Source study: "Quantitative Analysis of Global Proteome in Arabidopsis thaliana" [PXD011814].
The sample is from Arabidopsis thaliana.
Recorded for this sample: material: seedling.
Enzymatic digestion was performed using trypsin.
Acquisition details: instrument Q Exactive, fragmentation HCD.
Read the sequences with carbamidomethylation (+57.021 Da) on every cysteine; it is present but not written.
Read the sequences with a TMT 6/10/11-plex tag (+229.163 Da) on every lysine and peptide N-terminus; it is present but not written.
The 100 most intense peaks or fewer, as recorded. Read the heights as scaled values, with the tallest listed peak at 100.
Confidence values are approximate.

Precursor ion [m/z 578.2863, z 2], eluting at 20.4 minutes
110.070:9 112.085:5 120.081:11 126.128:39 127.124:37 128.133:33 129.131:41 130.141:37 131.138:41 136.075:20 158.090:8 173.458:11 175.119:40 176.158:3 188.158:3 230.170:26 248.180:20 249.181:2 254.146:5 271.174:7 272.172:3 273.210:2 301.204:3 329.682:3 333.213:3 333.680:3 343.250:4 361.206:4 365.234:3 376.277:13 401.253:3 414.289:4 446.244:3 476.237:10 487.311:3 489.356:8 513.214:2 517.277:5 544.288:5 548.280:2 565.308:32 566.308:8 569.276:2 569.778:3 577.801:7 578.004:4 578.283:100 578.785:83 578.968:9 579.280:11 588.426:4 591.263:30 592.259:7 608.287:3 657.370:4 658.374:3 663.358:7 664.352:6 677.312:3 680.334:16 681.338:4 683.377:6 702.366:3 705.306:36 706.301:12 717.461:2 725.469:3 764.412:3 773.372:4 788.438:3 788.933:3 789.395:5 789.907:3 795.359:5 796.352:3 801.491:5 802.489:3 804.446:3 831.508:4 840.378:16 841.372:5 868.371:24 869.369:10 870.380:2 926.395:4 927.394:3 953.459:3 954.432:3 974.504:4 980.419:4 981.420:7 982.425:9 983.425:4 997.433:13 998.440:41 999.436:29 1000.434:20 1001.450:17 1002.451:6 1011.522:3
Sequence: MDDNYLR - firm, 99%
Formula: C46[13C]4H79N12[15N]O16S; Calculated mass: 1154.5593 Da; Error: -1.1 ppm; Explained intensity: 63%
Annotated peaks: 175.119 -> y1, 565.308 -> y4, 680.334 -> y5, 795.359 -> y6, 361.206 -> b1, 476.237 -> b2, 591.263 -> b3, 705.306 -> b4, 868.371 -> b5, 158.090 -> y1-NH3, 271.174 -> y2-NH3, 548.280 -> y4-NH3, 333.213 -> a1, 677.312 -> a4, 840.378 -> a5, 569.276 -> precursor-H2O++, 569.778 -> precursor-NH3++, 578.283 -> precursor++, 112.085 -> immonium R-NH3, 136.075 -> immonium Y, 230.170 -> tag ion, 126.128 -> tag reporter, 127.124 -> tag reporter, 128.133 -> tag reporter, 129.131 -> tag reporter, 130.141 -> tag reporter, 131.138 -> tag reporter, 566.308 -> y4 isotope, 578.785 -> precursor++ isotope, 681.338 -> y5 isotope, 869.369 -> b5 isotope, 870.380 -> b5 2nd isotope